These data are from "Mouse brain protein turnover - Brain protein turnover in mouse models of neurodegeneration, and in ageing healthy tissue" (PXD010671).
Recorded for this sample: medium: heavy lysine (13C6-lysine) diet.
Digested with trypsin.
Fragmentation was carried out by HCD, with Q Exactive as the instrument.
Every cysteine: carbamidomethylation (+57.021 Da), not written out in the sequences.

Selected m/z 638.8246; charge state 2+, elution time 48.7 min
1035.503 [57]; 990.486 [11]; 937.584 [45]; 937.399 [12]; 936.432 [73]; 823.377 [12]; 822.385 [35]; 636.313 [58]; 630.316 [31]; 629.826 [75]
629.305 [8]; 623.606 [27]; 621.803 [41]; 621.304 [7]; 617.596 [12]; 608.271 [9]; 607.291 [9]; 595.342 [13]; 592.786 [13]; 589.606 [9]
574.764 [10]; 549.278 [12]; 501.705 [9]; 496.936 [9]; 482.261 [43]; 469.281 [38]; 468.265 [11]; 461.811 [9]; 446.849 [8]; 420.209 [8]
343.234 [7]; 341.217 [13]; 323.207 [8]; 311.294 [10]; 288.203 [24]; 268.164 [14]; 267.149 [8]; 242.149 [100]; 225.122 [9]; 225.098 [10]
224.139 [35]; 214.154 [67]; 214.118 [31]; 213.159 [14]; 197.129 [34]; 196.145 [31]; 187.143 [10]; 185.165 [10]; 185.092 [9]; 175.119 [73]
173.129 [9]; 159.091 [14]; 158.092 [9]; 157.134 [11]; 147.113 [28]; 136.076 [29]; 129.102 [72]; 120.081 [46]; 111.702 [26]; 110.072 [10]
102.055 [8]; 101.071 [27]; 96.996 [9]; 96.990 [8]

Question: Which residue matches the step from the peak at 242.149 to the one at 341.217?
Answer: The spacing comes out at 99.068. That corresponds to valine (V), residue mass 99.068.

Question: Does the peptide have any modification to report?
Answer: Negative.

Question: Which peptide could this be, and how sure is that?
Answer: QLVNWSCTLR (secure)

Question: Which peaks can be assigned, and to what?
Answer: a1 at 101.07, y1-NH3 at 158.09, W immonium at 159.09, y1 at 175.12, int. LV-CO at 185.17, int. LV at 213.16, int. VN at 214.12, a2 at 214.15, b2-H2O at 224.14, b2-NH3 at 225.12, b2 at 242.15, y2 at 288.20, b3-H2O at 323.21, b3 at 341.22, y4 at 549.28, prec-H2O++ at 629.83, prec-NH3++ at 630.32, y5 at 636.31, y6 at 822.39, y7 at 936.43, y8 at 1035.50

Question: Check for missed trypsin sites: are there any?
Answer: No missed sites.